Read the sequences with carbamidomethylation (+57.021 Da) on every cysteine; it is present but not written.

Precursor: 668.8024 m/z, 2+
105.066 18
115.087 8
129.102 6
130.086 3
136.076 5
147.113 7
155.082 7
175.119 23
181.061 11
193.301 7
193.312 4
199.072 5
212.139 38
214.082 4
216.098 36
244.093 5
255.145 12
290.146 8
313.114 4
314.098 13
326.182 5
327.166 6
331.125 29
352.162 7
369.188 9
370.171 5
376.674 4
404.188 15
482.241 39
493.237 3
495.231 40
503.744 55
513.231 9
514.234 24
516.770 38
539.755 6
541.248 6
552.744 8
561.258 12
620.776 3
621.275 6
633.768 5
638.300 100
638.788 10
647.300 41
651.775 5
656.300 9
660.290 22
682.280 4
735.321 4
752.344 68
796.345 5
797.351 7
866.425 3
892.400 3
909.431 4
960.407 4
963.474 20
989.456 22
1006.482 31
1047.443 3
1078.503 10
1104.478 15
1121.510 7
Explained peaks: 175.119 [y1]; 290.146 [y2]; 404.188 [y3]; 541.248 [y4]; 638.300 [y5]; 752.344 [y6]; 376.674 [y6 2+]; 909.431 [y7]; 1006.482 [y8]; 503.744 [y8 2+]; 1121.510 [y9]; 561.258 [y9 2+]; 216.098 [b2]; 331.125 [b3]; 621.275 [y5-NH3]; 735.321 [y6-NH3]; 892.400 [y7-NH3]; 989.456 [y8-NH3]; 495.231 [y8-NH3 2+]; 1104.478 [y9-NH3]; 552.744 [y9-NH3 2+]; 199.072 [b2-NH3]; 313.114 [b3-H2O]; 314.098 [b3-NH3]; 682.280 [b6-NH3]; 660.290 [precursor-NH3 2+]; 244.093 [internal QD]; 255.145 [internal PR[Deamidated]]; 369.188 [internal PR[Deamidated]N]; 370.171 [internal DPR[Deamidated]]
Possible identities: {"SQDPR[Deamidated]NPHNDR": 0.99}
Mods: citrullination on R5
Formula: C52H81N21O21
Precursor mass error: -1.0 ppm
Explained intensity: 60%
Precursor neutral mass: 1335.590 Da

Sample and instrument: Sampled organism(s): Homo sapiens. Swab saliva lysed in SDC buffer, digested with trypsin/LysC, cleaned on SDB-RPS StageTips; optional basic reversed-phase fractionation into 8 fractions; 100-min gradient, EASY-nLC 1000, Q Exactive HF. Experimental condition: material: saliva; clinical group: healthy; fraction: 6. The digestion used trypsin. The technique used to fragment the peptides was HCD.